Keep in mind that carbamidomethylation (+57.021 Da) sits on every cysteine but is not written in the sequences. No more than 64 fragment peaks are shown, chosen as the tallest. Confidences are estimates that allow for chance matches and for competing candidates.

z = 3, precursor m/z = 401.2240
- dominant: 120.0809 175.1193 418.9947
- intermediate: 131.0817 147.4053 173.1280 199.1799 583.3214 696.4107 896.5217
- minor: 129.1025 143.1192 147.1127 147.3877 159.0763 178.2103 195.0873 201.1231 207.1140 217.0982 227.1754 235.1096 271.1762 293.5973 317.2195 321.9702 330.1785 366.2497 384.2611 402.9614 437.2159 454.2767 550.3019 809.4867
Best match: SAFSLIEHGLK
Confidence in the match: 99%
Modified residues: none
Chemical formula: C55H88N14O16
Calculated monoisotopic mass: 1200.6503 Da
Bonds covered: 8 of 10
From protein: Regucalcin (LOC113500267, A0A7E5W827)
Measured neutral mass: 1200.650 Da
Annotation: [(120.08, "imm. F"), (131.08, "a2"), (696.41, "y6"), (896.52, "y8"), (583.32, "y5"), (159.08, "b2"), (454.28, "y4"), (147.11, "y1"), (437.22, "internal-IEHG"), (809.49, "y7"), (129.10, "y1-H2O"), (317.22, "y3")]

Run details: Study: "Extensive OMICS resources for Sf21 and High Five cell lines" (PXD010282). Species listed for the study: Spodoptera frugiperda and Trichoplusia ni. Experimental condition: strain: High Five; material: cells; extract: tryptic peptides, high pH reversed-phase prefractionated; method: MaxQuant Andromeda peak list, HCD FTMS. Digestion of the proteins employed trypsin. Where isotope peaks gave a fragment's charge, it was converted to its singly charged m/z.